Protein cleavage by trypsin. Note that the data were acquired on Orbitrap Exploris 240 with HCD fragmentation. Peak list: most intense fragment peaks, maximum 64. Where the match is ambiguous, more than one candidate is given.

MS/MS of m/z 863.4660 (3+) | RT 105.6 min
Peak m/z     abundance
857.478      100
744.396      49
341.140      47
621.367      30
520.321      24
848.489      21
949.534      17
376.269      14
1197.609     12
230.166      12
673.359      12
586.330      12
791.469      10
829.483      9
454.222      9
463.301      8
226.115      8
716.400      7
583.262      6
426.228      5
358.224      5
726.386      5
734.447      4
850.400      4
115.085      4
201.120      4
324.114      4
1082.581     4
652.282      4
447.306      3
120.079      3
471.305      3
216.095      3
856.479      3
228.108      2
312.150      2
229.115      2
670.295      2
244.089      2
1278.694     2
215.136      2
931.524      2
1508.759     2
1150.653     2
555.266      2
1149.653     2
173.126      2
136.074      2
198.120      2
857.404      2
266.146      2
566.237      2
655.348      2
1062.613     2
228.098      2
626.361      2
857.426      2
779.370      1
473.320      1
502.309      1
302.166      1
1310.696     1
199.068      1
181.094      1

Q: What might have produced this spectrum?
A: [+229.1629]-QLN[+0.9840]SALPQDIESLTGGLTGSK[+229.1629] (0.99)

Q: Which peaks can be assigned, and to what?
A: SL-CO internal 173.126; PQ-CO internal 198.120; SL internal 201.120; LT internal 215.136; TGG internal 216.095; PQ internal 226.115; LN[+0.9840] internal 229.115; tag ion 230.166; QD internal 244.089; SLT internal 302.166; PQD internal 341.140; b1 358.224; y1 376.269; LPQD internal 454.222; y2 463.301; b2 471.305; y3-H2O 502.309; y3 520.321; PQDIE internal 583.262; b3 586.330; y4 621.367; b4-H2O 655.348; PQDIES internal 670.295; b4 673.359; a5 716.400; b5-H2O 726.386; y5 734.447; b5 744.396; y6 791.469; a6 829.483; y7 848.489; b6 857.478; y8-H2O 931.524; y8 949.534; y9 1062.613; b8 1082.581; y10 1149.653; y10 iso1 1150.653; b9 1197.609; y11 1278.694; b10 1310.696; b12-H2O 1508.759

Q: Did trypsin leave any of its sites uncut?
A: Zero missed sites.

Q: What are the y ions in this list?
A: y1, y2, y3, y4, y5, y6, y7, y8, y9, y10 and y11.

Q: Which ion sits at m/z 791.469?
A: mz=791.469; ion=y6; description=the last 6 residues (GLTGSK), charge 1+

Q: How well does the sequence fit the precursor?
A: Error in ppm: -13.5 (calculated m/z 863.4776).